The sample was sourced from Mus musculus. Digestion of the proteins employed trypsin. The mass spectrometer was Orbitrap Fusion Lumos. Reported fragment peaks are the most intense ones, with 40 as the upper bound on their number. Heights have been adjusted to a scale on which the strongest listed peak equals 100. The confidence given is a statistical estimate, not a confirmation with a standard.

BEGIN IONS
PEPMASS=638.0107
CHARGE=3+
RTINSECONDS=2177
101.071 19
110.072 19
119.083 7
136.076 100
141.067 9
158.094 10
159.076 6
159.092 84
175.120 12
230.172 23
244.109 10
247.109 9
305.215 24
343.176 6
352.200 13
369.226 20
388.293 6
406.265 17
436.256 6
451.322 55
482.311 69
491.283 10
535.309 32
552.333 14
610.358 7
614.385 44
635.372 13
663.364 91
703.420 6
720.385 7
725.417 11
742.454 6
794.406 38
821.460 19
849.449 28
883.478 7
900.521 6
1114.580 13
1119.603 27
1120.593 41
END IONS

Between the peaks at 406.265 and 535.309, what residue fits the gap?
Delta = 129.044; match: glutamate (E) (residue mass 129.043).

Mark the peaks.
ion	m/z
y1	451.322
y2	614.385
y3	742.454
y5	900.521
b1	406.265
b2	535.309
b3	663.364
b4	849.449
y3-NH3	725.417
y5-NH3	883.478
a3	635.372
internal GT-H2O	141.067
internal GT	159.076
imm Q	101.071
imm Y	136.076
imm W	159.092
cleaved tag	305.215

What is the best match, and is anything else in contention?
[TMTpro]-TEQWYGTQYK[TMTpro] (99%)